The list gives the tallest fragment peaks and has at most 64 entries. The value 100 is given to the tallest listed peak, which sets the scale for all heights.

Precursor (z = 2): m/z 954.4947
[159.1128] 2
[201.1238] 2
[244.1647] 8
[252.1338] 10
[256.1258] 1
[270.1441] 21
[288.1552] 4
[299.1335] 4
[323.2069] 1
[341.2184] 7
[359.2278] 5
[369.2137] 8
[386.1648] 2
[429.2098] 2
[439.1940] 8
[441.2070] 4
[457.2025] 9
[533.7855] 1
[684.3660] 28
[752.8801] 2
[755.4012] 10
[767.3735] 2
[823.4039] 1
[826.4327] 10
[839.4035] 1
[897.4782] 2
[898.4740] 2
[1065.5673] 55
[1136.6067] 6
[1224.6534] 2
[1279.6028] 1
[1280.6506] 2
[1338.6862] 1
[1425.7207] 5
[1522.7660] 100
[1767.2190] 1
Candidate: LSSVPSGGSAPAAAAPSGGAAPK - secure
Mods: none | Formula: C81H134N24O29 | Calculated mass: 1906.9749 Da | Error: -0.0 ppm | Intensity explained: 84% | Cleavages seen: 11 of 22 | Neutral mass: 1906.975 Da | Order taken from the database: L1-S2, V4-G7, G8-S9, P11-A12, P16-G19, P22-K23
Identified fragments:
| m/z | ion |
|---|---|
| 244.1647 | y2 |
| 684.3660 | y8 |
| 755.4012 | y9 |
| 826.4327 | y10 |
| 897.4782 | y11 |
| 1065.5673 | y13 |
| 1136.6067 | y14 |
| 1280.6506 | y16 |
| 201.1238 | b2 |
| 288.1552 | b3 |
| 1522.7660 | b19 |
| 752.8801 | y19-NH3++ |
| 270.1441 | b3-H2O |
| 369.2137 | b4-H2O |
| 299.1335 | int PSGG |
| 386.1648 | int PSGGS |
| 441.2070 | int PSGGAA |
| 457.2025 | int PSGGSA |
| 898.4740 | y11 13C |

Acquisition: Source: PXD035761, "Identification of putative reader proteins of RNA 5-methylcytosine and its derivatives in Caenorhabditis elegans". Organism of origin: Caenorhabditis elegans. The sample: material: whole worm lysate, RNA bait pulldown; time: gravid adult; medium: NGM plates with E. coli HB101. Digestion of the proteins employed trypsin. The mass spectrometer was Q Exactive. Fragments with a clear isotope pattern were recalculated as singly charged ions.